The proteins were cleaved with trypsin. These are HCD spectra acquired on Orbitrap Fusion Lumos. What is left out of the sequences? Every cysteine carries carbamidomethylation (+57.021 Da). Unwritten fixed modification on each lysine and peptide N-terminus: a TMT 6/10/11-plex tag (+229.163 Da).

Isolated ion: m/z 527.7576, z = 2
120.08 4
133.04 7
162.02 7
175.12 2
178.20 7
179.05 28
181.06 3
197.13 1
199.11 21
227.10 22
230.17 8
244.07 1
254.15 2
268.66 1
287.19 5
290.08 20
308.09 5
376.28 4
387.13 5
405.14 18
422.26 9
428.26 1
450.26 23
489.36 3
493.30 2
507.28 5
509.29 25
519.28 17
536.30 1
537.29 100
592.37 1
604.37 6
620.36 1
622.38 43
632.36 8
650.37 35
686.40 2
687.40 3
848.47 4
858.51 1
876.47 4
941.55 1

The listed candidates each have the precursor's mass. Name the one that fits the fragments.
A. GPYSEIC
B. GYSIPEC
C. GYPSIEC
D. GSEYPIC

Best fit: B

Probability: 0.99
Interpreted peaks: [(179.05, "y(1)"), (308.09, "y(2)"), (405.14, "y(3)"), (287.19, "b(1)"), (450.26, "b(2)"), (537.29, "b(3)"), (650.37, "b(4)"), (876.47, "b(6)"), (290.08, "y(2)-H2O"), (387.13, "y(3)-H2O"), (519.28, "b(3)-H2O"), (632.36, "b(4)-H2O"), (422.26, "a(2)"), (509.29, "a(3)"), (622.38, "a(4)"), (848.47, "a(6)"), (199.11, "internal PE-CO"), (227.10, "internal PE"), (133.04, "C(cam) immonium"), (230.17, "cleaved tag")]